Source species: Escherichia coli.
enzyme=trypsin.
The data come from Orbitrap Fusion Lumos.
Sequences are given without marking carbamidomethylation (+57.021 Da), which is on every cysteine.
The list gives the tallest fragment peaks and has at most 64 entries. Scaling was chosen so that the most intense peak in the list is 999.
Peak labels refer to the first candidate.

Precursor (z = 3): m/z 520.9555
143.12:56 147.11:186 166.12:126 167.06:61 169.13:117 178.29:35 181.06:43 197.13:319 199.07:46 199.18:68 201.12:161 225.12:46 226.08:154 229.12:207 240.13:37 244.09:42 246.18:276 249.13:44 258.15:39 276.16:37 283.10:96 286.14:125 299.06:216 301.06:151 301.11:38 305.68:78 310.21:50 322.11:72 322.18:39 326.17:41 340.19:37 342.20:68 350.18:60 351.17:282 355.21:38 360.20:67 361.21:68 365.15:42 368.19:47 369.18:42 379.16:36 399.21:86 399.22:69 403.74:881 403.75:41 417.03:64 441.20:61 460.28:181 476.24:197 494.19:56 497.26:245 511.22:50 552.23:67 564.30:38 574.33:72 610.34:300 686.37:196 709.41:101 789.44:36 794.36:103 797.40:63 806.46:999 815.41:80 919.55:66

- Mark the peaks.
  360.20 y3, 497.26 y4, 249.13 y4++, 610.34 y5, 305.68 y5++, 709.41 y6, 355.21 y6++, 806.46 y7, 403.74 y7++, 919.55 y8, 460.28 y8++, 574.33 y10++, 244.09 b2, 301.11 b3, 789.44 y7-NH3, 226.08 b2-H2O, 283.10 b3-H2O, 511.22 b5-H2O, 169.13 internal PV-CO, 197.13 internal PV, 201.12 internal LD-CO, 229.12 internal LD, 286.14 internal GLD, 310.21 internal LPV, 342.20 internal LDL, 399.22 internal GLDL

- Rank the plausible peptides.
  ENGLDLLPVLHNAR (0.99)

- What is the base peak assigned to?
  Peak m/z 806.46 -> y7: the last 7 residues (PVLHNAR), charge 1+.